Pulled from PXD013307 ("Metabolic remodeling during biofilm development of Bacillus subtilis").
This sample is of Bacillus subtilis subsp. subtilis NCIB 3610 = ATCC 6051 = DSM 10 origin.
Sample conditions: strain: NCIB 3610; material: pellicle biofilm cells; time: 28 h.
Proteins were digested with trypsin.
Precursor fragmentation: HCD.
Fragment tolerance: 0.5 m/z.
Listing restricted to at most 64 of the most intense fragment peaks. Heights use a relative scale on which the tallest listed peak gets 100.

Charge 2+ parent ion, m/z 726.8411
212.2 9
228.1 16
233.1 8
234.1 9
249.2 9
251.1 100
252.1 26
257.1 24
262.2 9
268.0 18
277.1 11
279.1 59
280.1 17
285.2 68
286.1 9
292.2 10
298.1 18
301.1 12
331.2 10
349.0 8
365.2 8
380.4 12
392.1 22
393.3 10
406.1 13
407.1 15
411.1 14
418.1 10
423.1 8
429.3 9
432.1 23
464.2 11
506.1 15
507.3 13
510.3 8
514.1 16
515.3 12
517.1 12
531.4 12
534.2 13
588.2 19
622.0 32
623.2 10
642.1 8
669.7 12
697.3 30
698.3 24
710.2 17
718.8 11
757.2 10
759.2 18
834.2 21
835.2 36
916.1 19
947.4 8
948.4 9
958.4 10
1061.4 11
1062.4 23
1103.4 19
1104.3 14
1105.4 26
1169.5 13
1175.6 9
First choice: DYLNIHYQGSDK
Assignment confidence: very strong
Not ruled out: none
PTMs: none
Molecular formula: C64H93N17O22
Calculated mass: 1451.6681 Da
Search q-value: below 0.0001
Precursor neutral mass: 1451.668 Da
Order not fixed by the main ion series: D1-Y2, G9-S10, D11-K12
Peak annotations: 262.2 (y2), 406.1 (y4), 534.2 (y5), 697.3 (y6), 834.2 (y7), 947.4 (y8), 1061.4 (y9), 531.4 (y9(2+)), 279.1 (b2), 392.1 (b3), 506.1 (b4), 331.2 (y3-18), 517.1 (y5-17), 251.1 (a2)